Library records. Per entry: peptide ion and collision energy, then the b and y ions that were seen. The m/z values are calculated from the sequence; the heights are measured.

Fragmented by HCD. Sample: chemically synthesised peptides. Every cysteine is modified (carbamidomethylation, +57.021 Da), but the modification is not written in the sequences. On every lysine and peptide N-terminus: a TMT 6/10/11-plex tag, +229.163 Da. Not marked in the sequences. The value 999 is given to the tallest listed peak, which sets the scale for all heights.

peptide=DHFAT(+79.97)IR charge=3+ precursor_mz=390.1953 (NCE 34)
175.119 Th / 300 y(1)
241.632 Th / 290 b(2)++
288.203 Th / 200 y(2)
315.166 Th / 70 b(3)++
345.197 Th / 659 b(1)
350.684 Th / 40 b(4)++
482.256 Th / 999 b(2)
540.254 Th / 20 y(4)
629.324 Th / 30 b(3)

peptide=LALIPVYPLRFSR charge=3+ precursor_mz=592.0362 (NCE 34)
175.119 Th / 190 y(1)
283.164 Th / 20 y(4)++
343.254 Th / 200 b(1)
388.232 Th / 170 y(6)++
409.219 Th / 50 y(3)
414.291 Th / 180 b(2)
469.764 Th / 100 y(7)++
527.375 Th / 639 b(3)
567.825 Th / 509 y(9)++
624.367 Th / 120 y(10)++
640.460 Th / 999 b(4)
680.909 Th / 160 y(11)++
683.445 Th / 60 b(10)++
716.427 Th / 410 y(12)++
775.457 Th / 170 y(6)
800.495 Th / 170 b(12)++
836.581 Th / 230 b(6)
938.521 Th / 40 y(7)
999.644 Th / 40 b(7)
1134.642 Th / 60 y(9)

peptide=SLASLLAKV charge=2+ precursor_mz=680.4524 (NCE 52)
317.202 Th / 999 b(1)
430.286 Th / 559 b(2)
475.344 Th / 140 y(2)
501.323 Th / 709 b(3)
546.381 Th / 140 y(3)
588.355 Th / 799 b(4)
659.465 Th / 50 y(4)
701.440 Th / 260 b(5)
772.549 Th / 30 y(5)
814.524 Th / 90 b(6)
885.561 Th / 30 b(7)

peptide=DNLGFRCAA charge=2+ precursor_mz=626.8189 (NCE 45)
161.092 Th / 80 y(2)
321.123 Th / 140 y(3)
345.197 Th / 739 b(1)
459.240 Th / 999 b(2)
466.761 Th / 180 b(6)++
477.224 Th / 70 y(4)
546.777 Th / 20 b(7)++
572.324 Th / 440 b(3)
624.292 Th / 50 y(5)
629.346 Th / 939 b(4)
681.314 Th / 130 y(6)
776.414 Th / 250 b(5)
794.398 Th / 90 y(7)
908.441 Th / 360 y(8)